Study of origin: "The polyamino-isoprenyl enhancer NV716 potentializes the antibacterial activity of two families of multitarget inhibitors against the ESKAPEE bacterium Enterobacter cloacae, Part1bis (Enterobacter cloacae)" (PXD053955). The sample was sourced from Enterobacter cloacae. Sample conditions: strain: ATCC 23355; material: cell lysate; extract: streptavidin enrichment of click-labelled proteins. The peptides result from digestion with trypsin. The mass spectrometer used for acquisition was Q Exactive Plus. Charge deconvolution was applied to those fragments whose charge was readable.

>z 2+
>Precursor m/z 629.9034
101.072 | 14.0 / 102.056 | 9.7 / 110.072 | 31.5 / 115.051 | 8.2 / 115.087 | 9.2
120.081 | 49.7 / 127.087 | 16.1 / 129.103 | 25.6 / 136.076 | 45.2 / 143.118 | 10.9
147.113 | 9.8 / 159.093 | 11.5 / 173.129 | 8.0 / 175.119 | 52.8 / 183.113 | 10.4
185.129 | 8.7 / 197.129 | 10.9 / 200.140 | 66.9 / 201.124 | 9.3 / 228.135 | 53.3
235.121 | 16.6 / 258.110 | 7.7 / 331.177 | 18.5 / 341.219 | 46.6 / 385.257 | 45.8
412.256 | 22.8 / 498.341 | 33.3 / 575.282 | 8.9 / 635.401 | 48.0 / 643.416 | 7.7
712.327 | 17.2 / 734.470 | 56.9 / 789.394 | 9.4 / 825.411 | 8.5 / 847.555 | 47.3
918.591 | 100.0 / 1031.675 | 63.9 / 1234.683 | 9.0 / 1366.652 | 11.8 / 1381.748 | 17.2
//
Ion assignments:
mz,ion
175.119,y1 +R
498.341,y4 +PIL
635.401,y5 +H
734.470,y6 +V
847.555,y7 +I
918.591,y8 +A
1031.675,y9 +L
228.135,b2 +NL
341.219,b3 +L
412.256,b4 +A
200.140,a2
185.129,int LA
235.121,int HP
110.072,H immonium
Peptide: NLLAIVHPILR [near certain]
Chemical formula: C59H103N17O13; Measured neutral mass: 1257.792 Da